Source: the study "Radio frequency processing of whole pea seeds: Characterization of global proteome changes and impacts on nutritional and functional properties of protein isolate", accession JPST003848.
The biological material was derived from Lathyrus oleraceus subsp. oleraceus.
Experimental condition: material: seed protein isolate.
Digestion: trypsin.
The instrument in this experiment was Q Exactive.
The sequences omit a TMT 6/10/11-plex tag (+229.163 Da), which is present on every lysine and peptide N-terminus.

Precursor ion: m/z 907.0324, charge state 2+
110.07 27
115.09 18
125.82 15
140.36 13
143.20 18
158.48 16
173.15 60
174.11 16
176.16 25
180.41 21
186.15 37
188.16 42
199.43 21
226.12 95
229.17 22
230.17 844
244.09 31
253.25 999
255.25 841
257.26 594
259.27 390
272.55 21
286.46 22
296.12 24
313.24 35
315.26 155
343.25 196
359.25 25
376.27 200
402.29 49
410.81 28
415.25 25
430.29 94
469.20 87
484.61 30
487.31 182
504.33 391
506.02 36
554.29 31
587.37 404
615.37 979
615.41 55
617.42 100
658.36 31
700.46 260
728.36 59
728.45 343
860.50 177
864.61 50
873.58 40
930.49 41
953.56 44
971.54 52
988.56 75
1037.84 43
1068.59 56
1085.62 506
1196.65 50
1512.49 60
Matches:
1. LSGQIPQGGELQK (very high)
Molecular formula: C74[13C]8H139N19[15N]2O24 | Matched intensity: 58% | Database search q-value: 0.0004 | Measured neutral mass: 1812.050 Da | Residues the ladder does not order: G8-E10
Explained peaks: 376.27 -> y1+; 504.33 -> y2+; 617.42 -> y3+; 860.50 -> y6+; 988.56 -> y7+; 1085.62 -> y8+; 343.25 -> b1+; 430.29 -> b2+; 487.31 -> b3+; 615.37 -> b4+; 728.45 -> b5+; 953.56 -> b7+; 1196.65 -> b10+; 359.25 -> y1-NH3+; 971.54 -> y7-NH3+; 1068.59 -> y8-NH3+; 315.26 -> a1+; 402.29 -> a2+; 587.37 -> a4+; 700.46 -> a5+; 244.09 -> internal-GGE; 469.20 -> internal-PQGGE; 230.17 -> cleaved tag